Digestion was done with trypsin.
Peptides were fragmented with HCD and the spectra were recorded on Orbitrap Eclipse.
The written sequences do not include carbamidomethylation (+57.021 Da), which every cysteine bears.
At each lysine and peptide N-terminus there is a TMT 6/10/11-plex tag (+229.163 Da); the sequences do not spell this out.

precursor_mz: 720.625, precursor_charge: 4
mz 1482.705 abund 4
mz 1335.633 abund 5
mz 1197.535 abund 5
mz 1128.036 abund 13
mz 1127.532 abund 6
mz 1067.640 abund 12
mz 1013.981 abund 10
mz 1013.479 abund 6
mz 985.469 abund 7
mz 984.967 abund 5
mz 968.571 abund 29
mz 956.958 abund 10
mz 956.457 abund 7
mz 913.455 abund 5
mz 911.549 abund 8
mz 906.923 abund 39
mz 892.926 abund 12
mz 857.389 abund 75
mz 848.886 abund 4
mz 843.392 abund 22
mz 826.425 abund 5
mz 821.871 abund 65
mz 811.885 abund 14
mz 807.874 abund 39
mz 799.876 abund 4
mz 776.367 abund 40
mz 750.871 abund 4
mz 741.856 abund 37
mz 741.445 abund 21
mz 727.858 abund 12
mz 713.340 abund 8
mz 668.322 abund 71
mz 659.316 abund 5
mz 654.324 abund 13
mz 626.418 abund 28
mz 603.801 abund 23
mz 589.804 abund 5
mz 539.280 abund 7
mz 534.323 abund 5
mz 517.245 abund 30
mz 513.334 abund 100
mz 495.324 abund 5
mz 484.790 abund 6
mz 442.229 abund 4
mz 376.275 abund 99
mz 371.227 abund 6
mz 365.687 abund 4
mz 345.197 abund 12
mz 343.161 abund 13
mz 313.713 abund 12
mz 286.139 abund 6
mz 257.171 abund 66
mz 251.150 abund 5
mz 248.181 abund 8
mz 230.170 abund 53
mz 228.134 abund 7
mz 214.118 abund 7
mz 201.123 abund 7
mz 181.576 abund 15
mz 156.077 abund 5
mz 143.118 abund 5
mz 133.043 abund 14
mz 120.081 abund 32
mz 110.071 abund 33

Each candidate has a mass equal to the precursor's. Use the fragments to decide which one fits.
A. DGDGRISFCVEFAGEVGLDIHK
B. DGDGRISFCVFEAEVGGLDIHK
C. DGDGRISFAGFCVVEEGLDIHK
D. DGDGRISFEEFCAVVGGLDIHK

(D)

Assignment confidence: secure
Labelled peaks: imm(H) = 110.071 | imm(F) = 120.081 | imm(C(cam)) = 133.043 | int(IS) = 201.123 | int(VGG) = 214.118 | int(GGL) = 228.134 | cleaved tag = 230.170 | int(IH) = 251.150 | y2^2+ = 257.171 | int(GLD) = 286.139 | y3^2+ = 313.713 | int(GGLD) = 343.161 | b1 = 345.197 | b5^2+ = 365.687 | y4^2+ = 371.227 | y1 = 376.275 | y7^2+ = 484.790 | y2-H2O = 495.324 | y2 = 513.334 | b3 = 517.245 | y8^2+ = 534.323 | b8^2+ = 539.280 | b9^2+ = 603.801 | y3 = 626.418 | b10-H2O^2+ = 659.316 | b10^2+ = 668.322 | b5-NH3 = 713.340 | y4 = 741.445 | b11^2+ = 741.856 | b12^2+ = 821.871 | b6-NH3 = 826.425 | b13^2+ = 857.389 | b14^2+ = 906.923 | y6 = 911.549 | b7-NH3 = 913.455 | b15^2+ = 956.457 | b15^2+ M+1 = 956.958 | y7 = 968.571 | b16^2+ = 984.967 | b16^2+ M+1 = 985.469 | b17^2+ = 1013.479 | b17^2+ M+1 = 1013.981 | y8 = 1067.640 | b19^2+ = 1127.532 | b19^2+ M+1 = 1128.036 | b10 = 1335.633 | b11 = 1482.705